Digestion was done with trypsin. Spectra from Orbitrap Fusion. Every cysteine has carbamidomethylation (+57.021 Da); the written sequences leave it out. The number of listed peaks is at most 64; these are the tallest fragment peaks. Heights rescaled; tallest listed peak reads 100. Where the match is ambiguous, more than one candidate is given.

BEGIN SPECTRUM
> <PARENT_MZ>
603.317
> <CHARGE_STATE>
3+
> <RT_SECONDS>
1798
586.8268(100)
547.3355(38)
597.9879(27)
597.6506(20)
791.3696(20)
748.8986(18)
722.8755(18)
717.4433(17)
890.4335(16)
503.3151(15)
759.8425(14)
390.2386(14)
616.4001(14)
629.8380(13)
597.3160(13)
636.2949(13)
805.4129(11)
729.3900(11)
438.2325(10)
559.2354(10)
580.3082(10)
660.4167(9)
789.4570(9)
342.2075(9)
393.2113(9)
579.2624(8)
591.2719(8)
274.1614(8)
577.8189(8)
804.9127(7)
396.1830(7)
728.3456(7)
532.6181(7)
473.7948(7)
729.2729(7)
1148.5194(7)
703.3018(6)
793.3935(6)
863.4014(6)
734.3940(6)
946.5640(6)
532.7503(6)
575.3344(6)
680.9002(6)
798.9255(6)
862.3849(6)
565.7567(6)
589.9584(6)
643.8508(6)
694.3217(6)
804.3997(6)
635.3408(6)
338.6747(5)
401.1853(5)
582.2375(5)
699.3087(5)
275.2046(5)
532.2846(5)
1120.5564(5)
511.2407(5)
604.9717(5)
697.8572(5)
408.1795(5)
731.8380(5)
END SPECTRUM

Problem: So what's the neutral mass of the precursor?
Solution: 1806.929 Da, calculated as (m/z − 1.00728) × 3.

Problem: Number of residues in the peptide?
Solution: It contains 15 residues.

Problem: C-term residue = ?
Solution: The residue is lysine (K).

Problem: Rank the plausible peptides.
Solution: KANNTFDVEELPFRK
Confidence: secure
Could also be: none found

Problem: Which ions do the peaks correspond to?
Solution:
338.67	b(6)++
396.18	b(7)++
547.34	y(4)
565.76	b(10)-H2O++
597.32	p-H2O+++
597.65	p-NH3+++
597.99	p-NH3+++ 13C
660.42	y(5)
789.46	y(6)
791.37	b(7)
804.91	y(13)++
805.41	y(13)++ 13C
890.43	b(8)
1148.52	b(10)

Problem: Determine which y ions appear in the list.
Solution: y4, y5, y6 and y13.